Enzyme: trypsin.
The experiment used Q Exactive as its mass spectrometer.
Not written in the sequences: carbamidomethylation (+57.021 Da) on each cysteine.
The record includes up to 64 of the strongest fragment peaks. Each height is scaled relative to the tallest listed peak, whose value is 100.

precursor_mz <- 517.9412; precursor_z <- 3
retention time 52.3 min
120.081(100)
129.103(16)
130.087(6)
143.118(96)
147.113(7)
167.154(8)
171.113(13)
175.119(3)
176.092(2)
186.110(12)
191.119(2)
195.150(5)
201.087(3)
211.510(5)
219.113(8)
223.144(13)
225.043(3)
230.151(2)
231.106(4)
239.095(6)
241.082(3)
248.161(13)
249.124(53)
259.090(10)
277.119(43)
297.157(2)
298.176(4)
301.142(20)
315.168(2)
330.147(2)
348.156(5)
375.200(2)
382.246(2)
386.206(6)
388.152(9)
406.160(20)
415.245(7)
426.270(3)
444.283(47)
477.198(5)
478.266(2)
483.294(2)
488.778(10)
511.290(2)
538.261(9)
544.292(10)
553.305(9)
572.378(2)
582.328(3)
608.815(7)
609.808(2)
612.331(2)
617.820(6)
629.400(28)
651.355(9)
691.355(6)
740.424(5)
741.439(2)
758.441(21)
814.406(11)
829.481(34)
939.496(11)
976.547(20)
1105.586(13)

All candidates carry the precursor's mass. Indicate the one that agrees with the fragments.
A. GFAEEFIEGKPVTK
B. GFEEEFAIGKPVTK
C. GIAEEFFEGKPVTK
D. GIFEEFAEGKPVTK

D fits best. The counts of b and y ions that match are 6 for A, 5 for B, 8 for C and 15 for D.

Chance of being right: 0.99
Explained peaks:
m/z 120.081: F immonium
m/z 129.103: y1-H2O
m/z 130.087: y1-NH3
m/z 143.118: a2
m/z 147.113: y1
m/z 171.113: b2
m/z 191.119: internal FA-CO
m/z 201.087: internal AE
m/z 219.113: internal FA
m/z 230.151: y2-H2O
m/z 248.161: y2
m/z 249.124: internal FE-CO
m/z 277.119: internal FE
m/z 297.157: internal EGK-H2O
m/z 298.176: internal PVT
m/z 315.168: internal EGK
m/z 330.147: internal EFA-H2O
m/z 348.156: internal EFA
m/z 382.246: internal GKPV
m/z 386.206: internal AEGK
m/z 388.152: internal FEE-H2O
m/z 406.160: internal FEE
m/z 415.245: y8++
m/z 426.270: y4-H2O
m/z 444.283: y4
m/z 477.198: internal EEFA
m/z 488.778: y9++
m/z 544.292: y10-H2O++
m/z 553.305: y10++
m/z 572.378: y5
m/z 608.815: y11-H2O++
m/z 617.820: y11++
m/z 629.400: y6
m/z 691.355: y12++
m/z 758.441: y7
m/z 829.481: y8
m/z 976.547: y9
m/z 1105.586: y10